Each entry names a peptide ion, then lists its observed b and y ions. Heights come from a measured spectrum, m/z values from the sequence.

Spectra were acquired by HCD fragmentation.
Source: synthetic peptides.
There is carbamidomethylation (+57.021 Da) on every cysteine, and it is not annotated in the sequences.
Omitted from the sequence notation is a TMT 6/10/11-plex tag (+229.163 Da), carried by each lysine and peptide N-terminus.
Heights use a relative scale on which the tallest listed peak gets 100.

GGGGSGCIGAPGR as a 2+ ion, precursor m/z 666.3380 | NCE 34
175.119	59	y1
232.140	3	y2
287.192	18	b1
329.193	61	y3
344.213	10	b2
400.230	14	y4
401.235	10	b3
457.252	24	y5
458.256	15	b4
545.288	15	b5
570.336	13	y6
602.310	29	b6
730.366	4	y7
762.340	100	b7
787.388	11	y8
874.420	8	y9
875.424	29	b8
931.441	11	y10
932.446	90	b9
988.463	11	y11
1003.483	72	b10
1045.484	23	y12

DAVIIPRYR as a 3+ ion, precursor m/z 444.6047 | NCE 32
175.119	14	y1
296.172	13	y4++
338.182	5	y2
345.197	9	b1
352.714	4	y5++
409.256	3	y6++
416.234	24	b2
458.790	4	y7++
494.309	30	y8++
497.816	10	b7++
515.303	100	b3
579.348	3	b8++
591.336	40	y4
628.387	78	b4
704.420	8	y5
741.471	10	b5
817.504	7	y6
916.573	1	y7

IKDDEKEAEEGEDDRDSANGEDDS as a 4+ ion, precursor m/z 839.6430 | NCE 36
106.050	36	y1
221.077	56	y2
336.104	14	y3
343.254	13	b1
350.760	10	b2++
408.273	98	b3++
465.146	2	y4
465.787	100	b4++
472.960	8	b6+++
515.975	43	b7+++
522.168	5	y5
530.308	20	b5++
539.654	21	b8+++
582.668	56	b9+++
625.682	59	b10+++
636.211	3	y6
644.689	15	b11+++
687.703	23	b12+++
700.512	2	b2
707.248	1	y7
726.046	79	b13+++
764.388	40	b14+++
773.458	16	b7++
794.280	2	y8
815.539	12	b3
816.422	8	b15+++
854.764	30	b16+++
873.498	14	b9++
883.775	7	b17+++
907.454	13	b18+++
930.566	13	b4
938.019	11	b10++
945.468	44	b19+++
964.475	28	b20+++
966.530	3	b11++
1007.489	42	b21+++
1031.051	4	b12++
1045.832	35	b22+++
1065.408	8	y10
1084.174	18	b23+++
1088.565	15	b13++
1146.078	8	b14++
1180.435	9	y11
1213.499	3	y20++